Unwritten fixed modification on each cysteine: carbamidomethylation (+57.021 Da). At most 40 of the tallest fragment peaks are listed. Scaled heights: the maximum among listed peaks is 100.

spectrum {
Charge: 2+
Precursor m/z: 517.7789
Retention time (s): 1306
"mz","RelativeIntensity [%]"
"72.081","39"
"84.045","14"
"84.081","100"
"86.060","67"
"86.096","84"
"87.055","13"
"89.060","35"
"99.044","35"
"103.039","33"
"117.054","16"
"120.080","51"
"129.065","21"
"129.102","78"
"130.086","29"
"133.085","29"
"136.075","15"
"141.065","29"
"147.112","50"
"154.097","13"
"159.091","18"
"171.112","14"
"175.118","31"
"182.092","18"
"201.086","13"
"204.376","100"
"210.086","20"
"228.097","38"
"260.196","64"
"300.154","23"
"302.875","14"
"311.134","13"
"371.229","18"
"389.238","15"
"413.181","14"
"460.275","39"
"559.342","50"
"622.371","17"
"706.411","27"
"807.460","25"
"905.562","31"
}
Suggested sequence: [Acetyl]-ANTFVAELK
Certainty: probable
Runners-up: none
Mods: acetylation on the N-terminus; Molecular formula: C47H75N11O15; Mass error: -1.1 ppm; Explained intensity: 65%; Bond coverage: 7 of 8; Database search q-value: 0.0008; Species: Mus musculus; Measured neutral mass: 1033.543 Da; Order taken from the database: A1-N2
Identified fragments:
147.112 y1+
260.196 y2+
389.238 y3+
460.275 y4+
559.342 y5+
706.411 y6+
807.460 y7+
228.097 b2+
129.102 y1-H2O+
130.086 y1-NH3+
371.229 y3-H2O+
210.086 b2-H2O+
311.134 b3-H2O+
86.060 a1+
171.112 int VA
201.086 int AE
300.154 int VAE
72.081 imm. V
84.045 imm. E-H2O
84.081 imm. K-NH3
86.096 imm. L/I
87.055 imm. N
120.080 imm. F

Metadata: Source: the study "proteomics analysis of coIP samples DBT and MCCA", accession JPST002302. The biological source of the sample is Mus musculus. The sample: genotype: wild type; treatment: anti-DBT antibody pull-down. Digested with trypsin. Spectra from Q Exactive, fragmentation method HCD.